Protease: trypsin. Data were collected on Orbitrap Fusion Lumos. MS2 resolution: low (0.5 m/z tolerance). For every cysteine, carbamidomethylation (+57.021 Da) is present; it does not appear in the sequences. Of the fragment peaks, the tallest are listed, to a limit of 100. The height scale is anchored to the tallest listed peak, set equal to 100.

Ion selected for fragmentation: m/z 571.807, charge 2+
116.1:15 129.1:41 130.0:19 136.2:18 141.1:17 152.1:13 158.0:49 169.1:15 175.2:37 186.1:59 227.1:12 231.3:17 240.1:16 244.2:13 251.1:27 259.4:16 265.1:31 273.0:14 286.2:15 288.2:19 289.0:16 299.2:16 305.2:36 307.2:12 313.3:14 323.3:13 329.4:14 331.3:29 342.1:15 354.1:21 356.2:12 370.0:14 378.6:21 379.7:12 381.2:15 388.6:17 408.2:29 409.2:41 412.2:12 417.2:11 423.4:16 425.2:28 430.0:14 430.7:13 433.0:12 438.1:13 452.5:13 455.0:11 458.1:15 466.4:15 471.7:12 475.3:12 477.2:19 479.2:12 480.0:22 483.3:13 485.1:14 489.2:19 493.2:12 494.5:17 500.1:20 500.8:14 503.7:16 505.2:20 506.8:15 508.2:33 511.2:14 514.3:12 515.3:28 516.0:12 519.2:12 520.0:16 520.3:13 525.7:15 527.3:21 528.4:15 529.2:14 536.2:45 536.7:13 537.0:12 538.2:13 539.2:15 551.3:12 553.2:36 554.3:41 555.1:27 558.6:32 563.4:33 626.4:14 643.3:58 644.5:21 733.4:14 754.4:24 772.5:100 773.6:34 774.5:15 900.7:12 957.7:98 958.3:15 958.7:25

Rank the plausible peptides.
NAGKEAFHLR
Certainty: high
Other candidates: n/a

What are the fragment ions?
158.0 (a(2)) | 169.1 (b(2)-NH3) | 175.2 (y(1)) | 186.1 (b(2)) | 288.2 (y(2)) | 425.2 (y(3)) | 483.3 (b(5)-NH3) | 554.3 (y(4)-H2O or b(6)-NH3) | 643.3 (y(5)) | 644.5 (y(5) 13C) | 772.5 (y(6)) | 773.6 (y(6) 13C) | 900.7 (y(7)) | 957.7 (y(8))